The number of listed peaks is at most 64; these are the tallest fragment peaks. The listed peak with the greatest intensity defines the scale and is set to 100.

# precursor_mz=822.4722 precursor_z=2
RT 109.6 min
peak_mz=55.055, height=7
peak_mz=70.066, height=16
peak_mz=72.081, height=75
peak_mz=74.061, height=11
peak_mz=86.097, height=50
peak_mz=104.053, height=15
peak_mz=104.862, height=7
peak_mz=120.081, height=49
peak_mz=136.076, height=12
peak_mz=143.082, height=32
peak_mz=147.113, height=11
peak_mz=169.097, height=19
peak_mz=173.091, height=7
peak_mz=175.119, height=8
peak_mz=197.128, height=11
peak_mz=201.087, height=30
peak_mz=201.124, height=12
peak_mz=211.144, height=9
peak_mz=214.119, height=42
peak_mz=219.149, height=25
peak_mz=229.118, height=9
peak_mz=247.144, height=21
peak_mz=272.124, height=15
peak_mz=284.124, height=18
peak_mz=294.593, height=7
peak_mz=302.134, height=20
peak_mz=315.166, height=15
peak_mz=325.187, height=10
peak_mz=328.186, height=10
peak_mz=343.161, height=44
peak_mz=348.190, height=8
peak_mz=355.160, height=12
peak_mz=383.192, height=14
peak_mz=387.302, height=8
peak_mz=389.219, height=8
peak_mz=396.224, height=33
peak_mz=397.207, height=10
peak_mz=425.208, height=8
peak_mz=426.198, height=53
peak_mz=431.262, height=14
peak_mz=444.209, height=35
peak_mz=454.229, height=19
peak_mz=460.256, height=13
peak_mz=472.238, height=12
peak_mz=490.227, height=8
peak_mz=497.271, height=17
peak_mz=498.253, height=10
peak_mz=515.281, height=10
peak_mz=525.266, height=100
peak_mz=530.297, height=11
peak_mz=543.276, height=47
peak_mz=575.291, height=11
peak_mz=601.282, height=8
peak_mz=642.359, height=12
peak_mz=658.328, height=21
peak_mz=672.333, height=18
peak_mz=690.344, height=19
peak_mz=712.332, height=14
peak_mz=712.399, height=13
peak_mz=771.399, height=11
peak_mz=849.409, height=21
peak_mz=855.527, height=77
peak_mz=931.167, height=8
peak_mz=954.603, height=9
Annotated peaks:
m/z 147.113: y1
m/z 431.262: y5
m/z 855.527: y9
m/z 954.603: y10
m/z 143.082: b2
m/z 214.119: b3
m/z 343.161: b4
m/z 444.209: b5
m/z 543.276: b6
m/z 690.344: b7
m/z 426.198: b5-18
m/z 525.266: b6-18
m/z 672.333: b7-18
m/z 771.399: b8-18
m/z 315.166: a4
m/z 515.281: a6
m/z 173.091: AE-28 internal
m/z 197.128: VP internal
m/z 201.087: AE internal
m/z 201.124: TV internal
m/z 211.144: PL internal
m/z 219.149: VF-28 internal
m/z 247.144: VF internal
m/z 272.124: AAE internal
m/z 284.124: AET-18 internal
m/z 302.134: AET internal
m/z 348.190: TVF internal
m/z 70.066: P immonium
m/z 72.081: V immonium
m/z 74.061: T immonium
m/z 86.097: L/I immonium
m/z 120.081: F immonium
Candidate: AAAETVFVPLTIGGGIK
Conf.: very high, 99%
Modifications: none
Elemental formula: C76H126N18O22
Theoretical neutral mass: 1642.9294 Da
Precursor mass error: +0.3 ppm
Bond coverage: 9 of 16
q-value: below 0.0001
Protein: Imidazole glycerol phosphate synthase hisHF (CNAG_00743, J9VFK1)
Position in protein: 364-380
Residues whose order the peaks leave open: P9-I12, G13-I16

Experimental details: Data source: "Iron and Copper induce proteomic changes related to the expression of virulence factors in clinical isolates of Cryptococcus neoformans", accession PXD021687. The sample analysed here came from Cryptococcus neoformans VNI. Experimental condition: strain: clinical isolate 2807 (VNI); material: cytoplasmic protein extract of yeast cells; medium: minimal medium. Protease used: trypsin. Run on Q Exactive HF.